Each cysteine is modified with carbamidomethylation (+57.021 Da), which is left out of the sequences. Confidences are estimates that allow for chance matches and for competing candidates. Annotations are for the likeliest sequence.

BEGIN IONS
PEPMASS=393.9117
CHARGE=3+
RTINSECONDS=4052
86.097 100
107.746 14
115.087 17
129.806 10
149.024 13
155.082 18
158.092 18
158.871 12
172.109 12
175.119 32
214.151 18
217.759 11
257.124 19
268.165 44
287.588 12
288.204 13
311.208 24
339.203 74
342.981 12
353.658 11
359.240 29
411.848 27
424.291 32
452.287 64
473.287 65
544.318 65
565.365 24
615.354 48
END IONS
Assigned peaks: 175.119 (y1), 288.204 (y2), 359.240 (y3), 473.287 (y4), 544.318 (y5), 615.354 (y6), 155.082 (b2), 268.165 (b3), 339.203 (b4), 452.287 (b5), 565.365 (b6), 158.092 (y1-NH3), 311.208 (a4), 424.291 (a5), 257.124 (int(AAN)), 86.097 (Imm-L/I)
Top hit: PGLALLAANALR - 0.99
Mods: none; Formula: C53H94N16O14; Intensity explained: 80%; Bonds covered: 10 of 11; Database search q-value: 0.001; From protein: Peptidase metallopeptidase domain-containing protein (ASPBRDRAFT_36076, A0A1L9UZ32); Measured neutral mass: 1178.713 Da; Residues whose order the peaks leave open: P1-G2

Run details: The sample was sourced from Aspergillus brasiliensis CBS 101740. enzyme=trypsin. Acquired on Q Exactive HF.